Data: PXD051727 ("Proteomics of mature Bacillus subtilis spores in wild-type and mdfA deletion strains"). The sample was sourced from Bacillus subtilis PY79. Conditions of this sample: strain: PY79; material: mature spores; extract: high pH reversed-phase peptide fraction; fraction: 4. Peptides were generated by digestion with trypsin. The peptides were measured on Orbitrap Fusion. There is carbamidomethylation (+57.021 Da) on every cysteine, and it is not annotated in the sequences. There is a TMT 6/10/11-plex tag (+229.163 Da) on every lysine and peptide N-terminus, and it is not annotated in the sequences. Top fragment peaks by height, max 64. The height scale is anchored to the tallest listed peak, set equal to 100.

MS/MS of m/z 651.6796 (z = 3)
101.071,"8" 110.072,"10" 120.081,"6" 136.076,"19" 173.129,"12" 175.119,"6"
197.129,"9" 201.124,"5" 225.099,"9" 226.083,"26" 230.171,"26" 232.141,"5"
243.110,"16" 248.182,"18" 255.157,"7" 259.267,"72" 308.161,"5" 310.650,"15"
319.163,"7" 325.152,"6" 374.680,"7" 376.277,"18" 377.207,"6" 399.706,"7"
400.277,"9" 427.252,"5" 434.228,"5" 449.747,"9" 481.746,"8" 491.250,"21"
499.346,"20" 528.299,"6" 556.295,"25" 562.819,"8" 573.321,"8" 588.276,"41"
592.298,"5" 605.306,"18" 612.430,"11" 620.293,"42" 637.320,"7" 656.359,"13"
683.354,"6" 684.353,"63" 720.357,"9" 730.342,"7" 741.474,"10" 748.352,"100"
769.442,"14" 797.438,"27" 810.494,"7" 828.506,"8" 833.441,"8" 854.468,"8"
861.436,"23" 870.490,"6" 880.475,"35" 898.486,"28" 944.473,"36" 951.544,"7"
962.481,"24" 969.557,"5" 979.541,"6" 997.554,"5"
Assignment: GIVIESYGSGGVPFEGR
Certainty: 99%
Modified residues: only the fixed ones | Elemental formula: C85[13C]4H138N21[15N]O27 | Precursor mass error: -1.9 ppm | Intensity explained: 21% | Cleavages seen: 9 of 16 | Precursor neutral mass: 1952.017 Da | Residues the ladder does not order: G1-I2, G8-V12, P13-E15
Fragment matches:
mz,ion
120.08,F immonium
136.08,Y immonium
175.12,y(1)
230.17,intact tag
232.14,y(2)
400.28,b(2)
499.35,b(3)
588.28,y(5)-17
605.31,y(5)
612.43,b(4)
741.47,b(5)
810.49,b(6)-18
828.51,b(6)
962.48,y(10)